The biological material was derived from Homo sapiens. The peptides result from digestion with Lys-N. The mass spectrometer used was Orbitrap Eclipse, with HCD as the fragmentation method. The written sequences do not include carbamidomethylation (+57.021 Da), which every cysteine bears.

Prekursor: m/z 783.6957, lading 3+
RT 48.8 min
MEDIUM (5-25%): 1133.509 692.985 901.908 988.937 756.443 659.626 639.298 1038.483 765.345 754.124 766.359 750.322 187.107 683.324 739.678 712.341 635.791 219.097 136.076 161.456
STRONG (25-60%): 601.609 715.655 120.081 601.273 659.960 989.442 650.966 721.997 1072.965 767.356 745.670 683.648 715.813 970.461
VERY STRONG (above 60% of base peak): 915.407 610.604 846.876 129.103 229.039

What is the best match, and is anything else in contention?
KPRAEDSGEYHCVYHFVSAP
ID confidence: very strong, 99%

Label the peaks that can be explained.
120.081: imm F, 136.076: imm Y, 187.107: y2, 635.791: b11 2+, 715.813: b12 2+, 765.345: b13 2+, 767.356: b7-NH3, 846.876: b14 2+, 915.407: b15 2+, 970.461: b9, 988.937: b16 2+, 989.442: b16 2+ isotope, 1038.483: b17 2+, 1072.965: b18-H2O 2+, 1133.509: b10

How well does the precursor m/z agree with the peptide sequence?
Computed m/z 783.6954, giving +0.4 ppm error.

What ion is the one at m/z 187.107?
That's y2 at m/z 187.107, in other words the last 2 residues (AP), charge 1+.

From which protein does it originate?
Neuroplastin (NPTN, Q9Y639), residues 207 to 226.